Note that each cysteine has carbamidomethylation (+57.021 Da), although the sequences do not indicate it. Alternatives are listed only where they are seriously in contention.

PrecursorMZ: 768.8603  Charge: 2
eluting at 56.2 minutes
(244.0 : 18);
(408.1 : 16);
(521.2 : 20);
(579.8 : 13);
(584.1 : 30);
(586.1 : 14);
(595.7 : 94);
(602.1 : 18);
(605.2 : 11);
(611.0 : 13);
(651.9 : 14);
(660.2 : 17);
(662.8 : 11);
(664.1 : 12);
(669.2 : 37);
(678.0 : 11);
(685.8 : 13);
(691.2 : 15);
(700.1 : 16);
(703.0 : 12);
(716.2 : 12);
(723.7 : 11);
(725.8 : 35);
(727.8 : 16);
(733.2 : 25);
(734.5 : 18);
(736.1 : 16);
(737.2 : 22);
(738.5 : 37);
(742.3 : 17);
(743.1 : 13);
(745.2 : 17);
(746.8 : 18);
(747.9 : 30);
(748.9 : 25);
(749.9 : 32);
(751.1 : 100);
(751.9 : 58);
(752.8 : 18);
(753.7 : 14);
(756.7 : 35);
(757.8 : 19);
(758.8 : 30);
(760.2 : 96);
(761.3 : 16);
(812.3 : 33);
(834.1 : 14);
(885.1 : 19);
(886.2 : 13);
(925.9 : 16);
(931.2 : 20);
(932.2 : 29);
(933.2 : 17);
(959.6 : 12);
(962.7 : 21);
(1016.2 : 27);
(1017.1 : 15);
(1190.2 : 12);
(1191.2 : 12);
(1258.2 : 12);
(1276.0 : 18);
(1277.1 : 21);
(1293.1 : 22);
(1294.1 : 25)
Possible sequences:
1) MM[+15.9949]EIMDENLGLPK [likely, 65%]
2) M[+15.9949]MEIMDENLGLPK [unlikely, 25%]
The peaks do not settle the modification site.
Peak assignments (first sequence):
mz,ion
244.0,y2
885.1,y8
1016.2,y9
1258.2,y11
408.1,b3
521.2,b4
651.9,b5
1293.1,b11
886.2,y8 M+1
1017.1,y9 M+1

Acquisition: Proteolytic enzyme: trypsin. Fragmentation: CID. Fragment tolerance: 0.5 m/z.